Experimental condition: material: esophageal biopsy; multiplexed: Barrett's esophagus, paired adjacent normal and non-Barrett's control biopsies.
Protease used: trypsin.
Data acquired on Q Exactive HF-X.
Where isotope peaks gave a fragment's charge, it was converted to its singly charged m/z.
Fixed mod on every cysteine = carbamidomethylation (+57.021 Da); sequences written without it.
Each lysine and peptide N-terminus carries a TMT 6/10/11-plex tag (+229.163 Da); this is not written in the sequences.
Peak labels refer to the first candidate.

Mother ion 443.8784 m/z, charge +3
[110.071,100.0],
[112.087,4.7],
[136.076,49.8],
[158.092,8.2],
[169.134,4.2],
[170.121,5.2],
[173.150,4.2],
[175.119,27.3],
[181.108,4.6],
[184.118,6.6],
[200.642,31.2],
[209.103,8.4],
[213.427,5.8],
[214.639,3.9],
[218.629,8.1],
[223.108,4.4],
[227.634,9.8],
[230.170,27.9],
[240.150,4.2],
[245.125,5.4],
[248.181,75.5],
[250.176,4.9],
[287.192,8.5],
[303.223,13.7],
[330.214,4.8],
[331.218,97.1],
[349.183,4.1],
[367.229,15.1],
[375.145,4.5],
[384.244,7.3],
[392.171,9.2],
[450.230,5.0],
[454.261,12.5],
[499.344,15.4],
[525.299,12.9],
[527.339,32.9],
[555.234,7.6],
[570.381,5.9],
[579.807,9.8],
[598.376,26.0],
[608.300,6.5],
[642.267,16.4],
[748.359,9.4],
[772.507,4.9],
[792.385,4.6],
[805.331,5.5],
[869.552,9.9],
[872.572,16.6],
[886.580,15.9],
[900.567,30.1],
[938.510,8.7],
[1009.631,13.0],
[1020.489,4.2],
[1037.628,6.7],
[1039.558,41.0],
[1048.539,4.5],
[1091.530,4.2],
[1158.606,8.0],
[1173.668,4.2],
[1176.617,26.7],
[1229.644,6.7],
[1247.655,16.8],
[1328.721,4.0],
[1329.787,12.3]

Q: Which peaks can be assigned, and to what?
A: 175.119 (y1 +R), 392.171 (y3 +CG), 555.234 (y4 +Y), 642.267 (y5 +S), 805.331 (y6 +Y), 367.229 (b1 +H), 184.118 (b1++), 454.261 (b2 +S), 227.634 (b2++), 525.299 (b3 +A), 158.092 (y1-NH3), 375.145 (y3-NH3), 218.629 (b2-H2O++), 110.071 (imm H), 112.087 (imm R-NH3), 136.076 (imm Y), 230.170 (cleaved tag)

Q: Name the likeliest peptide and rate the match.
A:
1. HSAYSYCGR (99%)